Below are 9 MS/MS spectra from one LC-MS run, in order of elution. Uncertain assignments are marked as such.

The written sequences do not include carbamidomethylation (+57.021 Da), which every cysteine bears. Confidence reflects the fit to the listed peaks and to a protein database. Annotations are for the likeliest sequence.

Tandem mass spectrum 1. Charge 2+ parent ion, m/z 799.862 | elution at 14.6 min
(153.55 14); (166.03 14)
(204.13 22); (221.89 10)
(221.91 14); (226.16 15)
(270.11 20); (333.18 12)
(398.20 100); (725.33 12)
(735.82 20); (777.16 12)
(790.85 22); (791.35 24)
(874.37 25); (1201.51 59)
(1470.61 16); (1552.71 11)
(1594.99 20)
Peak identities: 204.13 = y_2, 333.18 = y_3, 874.37 = y_8, 1201.51 = y_11, 1470.61 = y_14, 735.82 = y_14^2, 226.16 = b_2, 398.20 = b_4, 790.85 = parent-18^2, 791.35 = parent-17^2
Proposed sequence: KPGDPETPEGEEEGK
ID confidence: 0.90
Modified residues: none
Elemental formula: C66H103N17O29
Neutral mass: 1597.709 Da

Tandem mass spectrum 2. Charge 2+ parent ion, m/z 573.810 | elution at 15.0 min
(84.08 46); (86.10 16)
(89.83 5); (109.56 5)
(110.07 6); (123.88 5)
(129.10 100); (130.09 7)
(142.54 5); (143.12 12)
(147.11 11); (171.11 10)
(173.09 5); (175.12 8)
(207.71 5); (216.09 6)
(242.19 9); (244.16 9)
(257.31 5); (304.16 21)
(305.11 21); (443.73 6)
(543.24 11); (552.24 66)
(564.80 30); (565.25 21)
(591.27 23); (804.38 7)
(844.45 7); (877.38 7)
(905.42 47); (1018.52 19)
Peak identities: 175.12 = y_1, 304.16 = y_2, 591.27 = y_5, 804.38 = y_7, 905.42 = y_8, 1018.52 = y_9, 242.19 = b_2, 564.80 = parent-18^2, 84.08 = imm. K-17, 86.10 = imm. L/I
Proposed sequence: KLTNVSAEER
ID confidence: 0.95
Modified residues: none
Elemental formula: C47H83N15O18
Neutral mass: 1145.605 Da

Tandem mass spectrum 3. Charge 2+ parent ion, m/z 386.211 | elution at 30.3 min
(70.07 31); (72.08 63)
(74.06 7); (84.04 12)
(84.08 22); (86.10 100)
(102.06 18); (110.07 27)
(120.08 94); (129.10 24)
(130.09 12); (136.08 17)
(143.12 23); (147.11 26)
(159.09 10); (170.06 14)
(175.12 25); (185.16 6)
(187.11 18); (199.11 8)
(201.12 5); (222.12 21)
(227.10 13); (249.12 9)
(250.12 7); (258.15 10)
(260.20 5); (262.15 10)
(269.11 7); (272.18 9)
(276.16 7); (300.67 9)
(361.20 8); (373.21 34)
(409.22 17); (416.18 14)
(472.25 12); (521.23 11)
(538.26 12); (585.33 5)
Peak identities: no assignments
Proposed sequence: unassigned
Neutral mass: 770.407 Da

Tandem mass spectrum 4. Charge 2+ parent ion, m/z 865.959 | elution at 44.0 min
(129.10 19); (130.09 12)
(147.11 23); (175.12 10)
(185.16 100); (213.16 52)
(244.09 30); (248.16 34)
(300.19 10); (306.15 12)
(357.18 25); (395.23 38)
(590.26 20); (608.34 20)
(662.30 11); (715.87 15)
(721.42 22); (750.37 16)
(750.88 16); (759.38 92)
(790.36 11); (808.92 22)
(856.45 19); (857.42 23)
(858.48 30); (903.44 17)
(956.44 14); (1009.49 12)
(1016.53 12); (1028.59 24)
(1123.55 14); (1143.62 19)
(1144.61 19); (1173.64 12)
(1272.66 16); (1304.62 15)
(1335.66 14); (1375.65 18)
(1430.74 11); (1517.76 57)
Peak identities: no assignments
Proposed sequence: unassigned
Neutral mass: 1729.903 Da

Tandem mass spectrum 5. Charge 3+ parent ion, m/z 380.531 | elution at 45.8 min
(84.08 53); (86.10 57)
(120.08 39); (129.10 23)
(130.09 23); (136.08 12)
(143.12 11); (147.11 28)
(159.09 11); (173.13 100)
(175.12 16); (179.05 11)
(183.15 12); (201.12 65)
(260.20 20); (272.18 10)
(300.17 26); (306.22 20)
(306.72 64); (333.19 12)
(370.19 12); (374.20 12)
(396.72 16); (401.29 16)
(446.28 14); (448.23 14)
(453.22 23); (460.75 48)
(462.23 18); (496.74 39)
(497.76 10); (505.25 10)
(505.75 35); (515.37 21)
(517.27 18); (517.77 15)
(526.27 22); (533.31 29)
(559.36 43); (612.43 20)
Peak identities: no assignments
Proposed sequence: unidentified
Neutral mass: 1138.571 Da

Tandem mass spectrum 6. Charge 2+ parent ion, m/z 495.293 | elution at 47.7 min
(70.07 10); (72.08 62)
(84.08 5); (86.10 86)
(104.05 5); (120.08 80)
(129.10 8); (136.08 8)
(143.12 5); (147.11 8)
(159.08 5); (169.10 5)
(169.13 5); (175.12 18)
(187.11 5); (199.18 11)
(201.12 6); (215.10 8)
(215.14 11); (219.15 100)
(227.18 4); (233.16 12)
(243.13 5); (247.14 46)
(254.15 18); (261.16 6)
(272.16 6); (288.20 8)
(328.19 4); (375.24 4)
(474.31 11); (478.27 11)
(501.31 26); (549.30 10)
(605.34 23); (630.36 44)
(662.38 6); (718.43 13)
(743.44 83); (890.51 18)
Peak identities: 175.12 = y_1, 288.20 = y_2, 375.24 = y_3, 474.31 = y_4, 605.34 = y_5, 718.43 = y_6, 159.08 = b_2, 272.16 = b_3, 254.15 = b_3-18, 72.08 = imm. V, 86.10 = imm. L/I, 104.05 = imm. M
Proposed sequence: GTLLMVSIR
ID confidence: 0.98
Modified residues: none
Elemental formula: C43H80N12O12S
Neutral mass: 988.571 Da
Looks chimeric with: VFLENVIR (2+), giving 247.14 = b_2, 501.31 = y_4, 630.36 = y_5, 743.44 = y_6, 890.51 = y_7

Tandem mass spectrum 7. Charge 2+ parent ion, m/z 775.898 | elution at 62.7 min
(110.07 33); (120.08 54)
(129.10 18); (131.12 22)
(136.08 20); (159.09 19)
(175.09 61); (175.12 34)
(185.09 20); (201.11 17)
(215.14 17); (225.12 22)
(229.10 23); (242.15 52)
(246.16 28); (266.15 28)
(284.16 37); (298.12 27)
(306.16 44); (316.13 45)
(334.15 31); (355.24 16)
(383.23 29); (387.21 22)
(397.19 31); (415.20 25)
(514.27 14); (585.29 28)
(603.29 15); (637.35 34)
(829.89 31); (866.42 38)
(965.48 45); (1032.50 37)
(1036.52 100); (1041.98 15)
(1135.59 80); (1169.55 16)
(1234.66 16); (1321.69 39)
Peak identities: no assignments
Proposed sequence: no reliable match
Neutral mass: 1549.781 Da

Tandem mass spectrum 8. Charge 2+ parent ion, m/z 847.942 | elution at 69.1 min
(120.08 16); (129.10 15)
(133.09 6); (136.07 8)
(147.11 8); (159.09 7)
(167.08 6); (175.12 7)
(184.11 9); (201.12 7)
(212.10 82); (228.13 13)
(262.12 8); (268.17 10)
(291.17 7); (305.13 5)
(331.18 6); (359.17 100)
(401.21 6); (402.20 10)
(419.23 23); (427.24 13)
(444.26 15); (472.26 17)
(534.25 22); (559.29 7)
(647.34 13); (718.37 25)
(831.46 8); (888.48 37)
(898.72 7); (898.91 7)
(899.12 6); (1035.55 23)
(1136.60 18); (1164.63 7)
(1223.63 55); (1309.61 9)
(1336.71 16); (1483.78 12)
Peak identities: 147.11 = y_1, 291.17 = y_3, 419.23 = y_4, 534.25 = y_5, 647.34 = y_6, 718.37 = y_7, 831.46 = y_8, 888.48 = y_9, 1035.55 = y_10, 1136.60 = y_11, 1223.63 = y_12, 1336.71 = y_13, 1483.78 = y_14, 212.10 = b_2, 359.17 = b_3, 472.26 = b_4, 559.29 = b_5, 129.10 = y_1-18, 401.21 = y_4-18, 402.20 = y_4-17, 184.11 = a_2, 331.18 = a_3, 444.26 = a_4, 201.12 = internal-IS, 262.12 = internal-NF, 120.08 = imm. F
Proposed sequence: PNFISTFGLAIDQGSK
ID confidence: 0.90
Modified residues: none
Elemental formula: C77H119N19O24
Neutral mass: 1693.869 Da

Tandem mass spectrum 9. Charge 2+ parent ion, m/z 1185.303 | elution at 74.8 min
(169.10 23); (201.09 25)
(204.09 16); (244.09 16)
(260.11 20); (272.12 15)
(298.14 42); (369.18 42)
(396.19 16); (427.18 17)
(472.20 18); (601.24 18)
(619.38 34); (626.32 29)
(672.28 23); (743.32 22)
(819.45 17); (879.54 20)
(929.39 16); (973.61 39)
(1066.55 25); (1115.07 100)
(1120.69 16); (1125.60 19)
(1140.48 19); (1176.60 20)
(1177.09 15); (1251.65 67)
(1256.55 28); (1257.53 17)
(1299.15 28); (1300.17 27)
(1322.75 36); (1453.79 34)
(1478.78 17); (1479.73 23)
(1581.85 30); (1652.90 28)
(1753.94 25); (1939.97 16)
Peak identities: no assignments
Proposed sequence: no peptide assigned
Neutral mass: 2368.591 Da
A peptide near this m/z would explain some peaks: VAMQDATAQMAMLQFISSGLKK (2+), giving 619.38 = y_6, 1322.75 = y_12, 1453.79 = y_13, 1581.85 = y_14, 1753.94 = y_16

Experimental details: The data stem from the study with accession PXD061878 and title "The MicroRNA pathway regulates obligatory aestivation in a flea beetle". Sample from Psylliodes chrysocephalus. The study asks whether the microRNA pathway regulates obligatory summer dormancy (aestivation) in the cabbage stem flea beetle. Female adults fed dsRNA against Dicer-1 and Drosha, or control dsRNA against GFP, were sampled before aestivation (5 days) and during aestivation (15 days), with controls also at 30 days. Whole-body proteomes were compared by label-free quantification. Sample details: material: whole body, adult females (pool of 4). Digestion: trypsin. Peptides were fragmented with HCD and the spectra were recorded on Q Exactive.